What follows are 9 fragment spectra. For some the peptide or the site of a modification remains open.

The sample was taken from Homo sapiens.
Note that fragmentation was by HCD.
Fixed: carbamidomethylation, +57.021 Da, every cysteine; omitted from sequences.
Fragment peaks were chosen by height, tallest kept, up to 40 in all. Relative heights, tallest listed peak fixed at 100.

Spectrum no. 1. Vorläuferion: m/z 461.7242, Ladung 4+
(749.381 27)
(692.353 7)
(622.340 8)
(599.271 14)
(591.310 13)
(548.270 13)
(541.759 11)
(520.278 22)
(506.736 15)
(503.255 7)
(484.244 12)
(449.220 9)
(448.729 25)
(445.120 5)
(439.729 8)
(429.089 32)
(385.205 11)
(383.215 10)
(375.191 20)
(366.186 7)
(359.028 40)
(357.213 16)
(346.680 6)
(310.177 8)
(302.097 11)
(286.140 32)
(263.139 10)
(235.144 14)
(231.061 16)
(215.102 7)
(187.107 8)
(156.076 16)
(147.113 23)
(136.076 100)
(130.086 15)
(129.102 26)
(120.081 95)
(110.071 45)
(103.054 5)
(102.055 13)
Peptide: LGDVYVN(deam)DAFGTAHRAH - very high, 99%
PTMs: deamidation on N7
Monoisotopic mass: 1842.8649 Da
Assignments: 110.071 [immonium H] | 120.081 [immonium F] | 136.076 [immonium Y] | 156.076 [y1] | 187.107 [DV-CO internal] | 215.102 [DV internal] | 231.061 [N(deam)D internal] | 235.144 [VY-CO internal] | 263.139 [VY internal] | 286.140 [b3] | 302.097 [N(deam)DA internal] | 346.680 [y6 2+] | 357.213 [a4] | 366.186 [y3-NH3] | 375.191 [y7 2+] | 383.215 [y3] | 385.205 [b4] | 439.729 [y8-H2O 2+] | 448.729 [y8 2+] | 484.244 [y9 2+] | 520.278 [y4] | 541.759 [y10 2+] | 548.270 [b5] | 591.310 [y5] | 599.271 [y11 2+] | 692.353 [y6] | 749.381 [y7]

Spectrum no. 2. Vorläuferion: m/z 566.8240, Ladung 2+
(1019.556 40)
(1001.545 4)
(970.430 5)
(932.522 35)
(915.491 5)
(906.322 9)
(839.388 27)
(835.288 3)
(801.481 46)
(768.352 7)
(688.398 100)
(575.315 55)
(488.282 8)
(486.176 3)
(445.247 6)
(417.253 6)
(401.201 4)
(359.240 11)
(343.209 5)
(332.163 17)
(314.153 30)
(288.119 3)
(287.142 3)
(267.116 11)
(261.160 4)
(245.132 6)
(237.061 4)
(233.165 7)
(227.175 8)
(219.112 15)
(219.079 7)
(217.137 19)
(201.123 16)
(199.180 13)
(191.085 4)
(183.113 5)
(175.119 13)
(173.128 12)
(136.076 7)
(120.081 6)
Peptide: ISMILSEAIR - very high, 99%
PTMs: none
Monoisotopic mass: 1131.6322 Da
Assignments: 173.128 [a2] | 175.119 [y1] | 183.113 [b2-H2O] | 191.085 [SM-CO internal] | 199.180 [IL-CO internal] | 201.123 [b2] | 217.137 [MI-CO internal] | 219.079 [SM internal] | 227.175 [IL internal] | 245.132 [MI internal] | 288.119 [SEA internal] | 314.153 [b3-H2O] | 332.163 [b3] | 359.240 [y3] | 401.201 [LSEA internal] | 417.253 [a4] | 445.247 [b4] | 488.282 [y4] | 575.315 [y5] | 688.398 [y6] | 801.481 [y7] | 915.491 [y8-NH3] | 932.522 [y8] | 1001.545 [y9-H2O] | 1019.556 [y9]

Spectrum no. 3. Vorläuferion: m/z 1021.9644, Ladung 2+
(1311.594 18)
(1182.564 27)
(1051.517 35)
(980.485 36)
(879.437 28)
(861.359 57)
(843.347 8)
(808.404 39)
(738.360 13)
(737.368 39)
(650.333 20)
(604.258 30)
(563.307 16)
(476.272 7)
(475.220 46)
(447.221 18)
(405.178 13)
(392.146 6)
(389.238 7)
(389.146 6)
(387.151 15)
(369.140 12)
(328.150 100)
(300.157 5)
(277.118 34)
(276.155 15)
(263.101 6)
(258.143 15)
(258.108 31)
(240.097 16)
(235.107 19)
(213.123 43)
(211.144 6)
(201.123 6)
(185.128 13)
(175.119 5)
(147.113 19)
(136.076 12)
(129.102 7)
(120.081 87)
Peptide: (ac)-ALDFENEMATAASSSSLEK - very high, 99%
PTMs: acetylation on the N-terminus
Monoisotopic mass: 2041.9150 Da
Assignments: 120.081 [immonium F] | 129.102 [y1-H2O] | 147.113 [y1] | 201.123 [SL internal] | 235.107 [DF-CO internal] | 258.143 [y2-H2O] | 263.101 [DF internal] | 276.155 [y2] | 277.118 [FE internal] | 389.238 [y3] | 392.146 [DFE internal] | 476.272 [y4] | 563.307 [y5] | 650.333 [y6] | 737.368 [y7] | 808.404 [y8] | 843.347 [b7-H2O] | 861.359 [b7] | 879.437 [y9] | 980.485 [y10] | 1051.517 [y11] | 1182.564 [y12] | 1311.594 [y13]

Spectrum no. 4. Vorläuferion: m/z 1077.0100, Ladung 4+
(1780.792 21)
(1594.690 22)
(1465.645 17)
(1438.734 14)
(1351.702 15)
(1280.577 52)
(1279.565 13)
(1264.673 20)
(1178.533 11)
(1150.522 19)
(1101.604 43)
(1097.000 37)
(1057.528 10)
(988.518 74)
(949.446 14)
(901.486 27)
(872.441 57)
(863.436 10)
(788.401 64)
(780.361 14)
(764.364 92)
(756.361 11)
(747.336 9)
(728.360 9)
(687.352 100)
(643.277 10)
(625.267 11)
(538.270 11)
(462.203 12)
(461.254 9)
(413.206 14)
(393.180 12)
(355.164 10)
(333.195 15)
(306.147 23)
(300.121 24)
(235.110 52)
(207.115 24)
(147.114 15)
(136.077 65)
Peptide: EEMTKNQVSLTCLVKGFYPSDIAVEWESNGQPENNYK - low, 60%
Assignments: 136.077 [immonium Y] | 147.114 [y1] | 300.121 [PSD internal] | 333.195 [KGF internal] | 355.164 [QPE internal] | 413.206 [PSDI internal] | 462.203 [SLTC internal] | 538.270 [y4] | 747.336 [y6-NH3] | 764.364 [y6] | 949.446 [y8] | 1150.522 [y10] | 1279.565 [y11] | 1465.645 [y12] | 1594.690 [y13]

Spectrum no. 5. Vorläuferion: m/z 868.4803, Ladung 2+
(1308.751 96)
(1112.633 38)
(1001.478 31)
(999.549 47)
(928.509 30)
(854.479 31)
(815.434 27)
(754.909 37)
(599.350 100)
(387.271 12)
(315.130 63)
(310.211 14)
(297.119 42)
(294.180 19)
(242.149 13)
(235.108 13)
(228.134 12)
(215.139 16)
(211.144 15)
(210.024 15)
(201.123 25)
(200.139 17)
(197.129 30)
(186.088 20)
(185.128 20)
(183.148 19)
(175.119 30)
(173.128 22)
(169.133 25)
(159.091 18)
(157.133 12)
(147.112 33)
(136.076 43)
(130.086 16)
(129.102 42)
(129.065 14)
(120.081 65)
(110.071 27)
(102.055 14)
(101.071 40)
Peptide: EGQLPVLAITDPDVIR - very high, 99%
PTMs: none
Monoisotopic mass: 1734.9516 Da
Assignments: 101.071 [immonium Q] | 102.055 [a1] | 157.133 [LA-CO internal] | 169.133 [PV-CO internal] | 175.119 [y1] | 183.148 [LP-CO internal] | 185.128 [LA internal] | 186.088 [GQ internal] | 197.129 [PV internal] | 211.144 [LP internal] | 215.139 [IT internal] | 242.149 [QL internal] | 297.119 [b3-H2O] | 310.211 [LPV internal] | 315.130 [b3] | 387.271 [y3] | 599.350 [y5] | 815.434 [y7] | 928.509 [y8] | 999.549 [y9] | 1112.633 [y10] | 1308.751 [y12]

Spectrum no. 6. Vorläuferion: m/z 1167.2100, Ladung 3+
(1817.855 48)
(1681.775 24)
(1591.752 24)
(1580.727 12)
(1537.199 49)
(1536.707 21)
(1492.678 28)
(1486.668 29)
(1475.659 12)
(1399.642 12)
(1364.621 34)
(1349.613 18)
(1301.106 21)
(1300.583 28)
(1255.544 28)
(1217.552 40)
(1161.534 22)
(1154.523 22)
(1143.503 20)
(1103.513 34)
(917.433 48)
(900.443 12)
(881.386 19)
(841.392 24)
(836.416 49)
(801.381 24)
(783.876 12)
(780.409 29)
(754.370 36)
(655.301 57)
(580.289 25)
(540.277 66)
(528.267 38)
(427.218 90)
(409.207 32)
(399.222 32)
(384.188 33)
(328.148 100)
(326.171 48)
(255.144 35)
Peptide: TPEVTCVVVDVSHEDPEVQ(deam)FKWYVDGVEVH - moderate, 70% or TPEVTCVVVDVSHEDPEVQFKWYVDGVEVH isolated at M+1 - very low, 20%
Either deamidation, or the instrument picked a heavier isotope.
Assignments, taking the likeliest candidate: 255.144 [y2] | 326.171 [PEV internal] | 328.148 [b3] | 384.188 [y3] | 399.222 [a4] | 409.207 [b4-H2O] | 427.218 [b4] | 528.267 [b5] | 540.277 [y5] | 655.301 [y6] | 754.370 [y7] | 917.433 [y8] | 1103.513 [y9] | 1161.534 [precursor-NH3 3+] | 1364.621 [b23-H2O 2+] | 1486.668 [y25 2+] | 1537.199 [y26 2+]

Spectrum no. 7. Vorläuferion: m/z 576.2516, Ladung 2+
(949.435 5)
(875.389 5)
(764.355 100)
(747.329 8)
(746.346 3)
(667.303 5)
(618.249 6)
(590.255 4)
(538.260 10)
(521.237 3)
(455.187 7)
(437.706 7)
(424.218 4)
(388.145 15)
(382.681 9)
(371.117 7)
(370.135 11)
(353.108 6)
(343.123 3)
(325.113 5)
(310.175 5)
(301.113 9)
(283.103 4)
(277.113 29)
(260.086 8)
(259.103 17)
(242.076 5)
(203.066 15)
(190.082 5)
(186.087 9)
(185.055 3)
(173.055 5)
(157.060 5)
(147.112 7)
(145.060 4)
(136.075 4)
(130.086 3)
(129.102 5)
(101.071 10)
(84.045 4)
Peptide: SN(deam)GQPENNYK - very high, 99%
PTMs: deamidation on N2
Monoisotopic mass: 1150.4891 Da
Assignments: 84.045 [immonium E-H2O] | 101.071 [immonium Q] | 129.102 [y1-H2O] | 130.086 [y1-NH3] | 136.075 [immonium Y] | 145.060 [N(deam)G-CO internal] | 147.112 [y1] | 173.055 [N(deam)G internal] | 185.055 [b2-H2O] | 186.087 [GQ internal] | 203.066 [b2] | 242.076 [b3-H2O] | 260.086 [b3] | 301.113 [N(deam)GQ internal] | 310.175 [y2] | 370.135 [b4-H2O] | 371.117 [b4-NH3] | 382.681 [y6 2+] | 388.145 [b4] | 424.218 [y3] | 437.706 [y7-H2O 2+] | 455.187 [PENN internal] | 521.237 [y4-NH3] | 538.260 [y4] | 618.249 [PENNY internal] | 667.303 [y5] | 746.346 [y6-H2O] | 747.329 [y6-NH3] | 764.355 [y6] | 875.389 [y7-NH3] | 949.435 [y8]

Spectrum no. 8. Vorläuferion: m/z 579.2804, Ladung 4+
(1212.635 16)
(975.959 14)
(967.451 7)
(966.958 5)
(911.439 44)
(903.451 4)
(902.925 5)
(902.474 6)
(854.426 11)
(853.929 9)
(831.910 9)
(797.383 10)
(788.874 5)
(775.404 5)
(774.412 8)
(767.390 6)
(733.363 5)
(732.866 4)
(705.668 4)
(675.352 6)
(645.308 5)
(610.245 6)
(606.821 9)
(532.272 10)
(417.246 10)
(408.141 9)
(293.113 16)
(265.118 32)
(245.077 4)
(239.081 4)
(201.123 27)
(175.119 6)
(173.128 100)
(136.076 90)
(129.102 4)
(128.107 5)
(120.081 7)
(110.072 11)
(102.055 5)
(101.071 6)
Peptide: SLYEDLEDHPNVQ(deam)KDLERL - moderate, 70% or SLYEDLEDHPN(deam)VQKDLERL - very low, 20%
The site of the modification is ambiguous.
Assignments, taking the likeliest candidate: 110.072 [immonium H] | 136.076 [immonium Y] | 173.128 [a2] | 201.123 [b2] | 417.246 [y3] | 606.821 [y10 2+] | 675.352 [y11 2+] | 732.866 [y12 2+] | 733.363 [y12 2+ iso1] | 788.874 [y13-NH3 2+] | 797.383 [y13 2+] | 853.929 [y14 2+] | 854.426 [y14 2+ iso1] | 902.474 [y7] | 902.925 [y15-NH3 2+] | 911.439 [y15 2+] | 966.958 [y16-H2O 2+] | 967.451 [y16-NH3 2+] | 975.959 [y16 2+] | 1212.635 [y10]

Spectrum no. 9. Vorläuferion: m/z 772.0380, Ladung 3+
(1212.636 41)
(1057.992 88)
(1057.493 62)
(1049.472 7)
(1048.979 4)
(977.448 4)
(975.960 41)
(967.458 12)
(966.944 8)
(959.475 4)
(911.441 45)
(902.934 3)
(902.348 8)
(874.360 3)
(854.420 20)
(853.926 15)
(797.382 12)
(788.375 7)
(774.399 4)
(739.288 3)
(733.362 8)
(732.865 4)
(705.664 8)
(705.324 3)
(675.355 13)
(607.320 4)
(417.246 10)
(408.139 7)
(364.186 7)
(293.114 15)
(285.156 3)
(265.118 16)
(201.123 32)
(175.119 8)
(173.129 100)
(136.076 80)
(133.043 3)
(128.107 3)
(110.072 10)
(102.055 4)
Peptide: SLYEDLEDHPN(deam)VQKDLERL - low, 50% or SLYEDLEDHPNVQ(deam)KDLERL - very low, 35%
The site of the modification is ambiguous.
Assignments, taking the likeliest candidate: 102.055 [immonium E] | 110.072 [immonium H] | 136.076 [immonium Y] | 173.129 [a2] | 201.123 [b2] | 364.186 [b3] | 417.246 [y3] | 675.355 [y11 2+] | 732.865 [y12 2+] | 788.375 [y13-H2O 2+] | 797.382 [y13 2+] | 853.926 [y14 2+] | 902.934 [y15-NH3 2+] | 911.441 [y15 2+] | 966.944 [y16-H2O 2+] | 967.458 [y16-NH3 2+] | 975.960 [y16 2+] | 1048.979 [y17-NH3 2+] | 1049.472 [y17-NH3 2+ iso1] | 1057.493 [y17 2+] | 1057.992 [y17 2+ iso1] | 1212.636 [y10]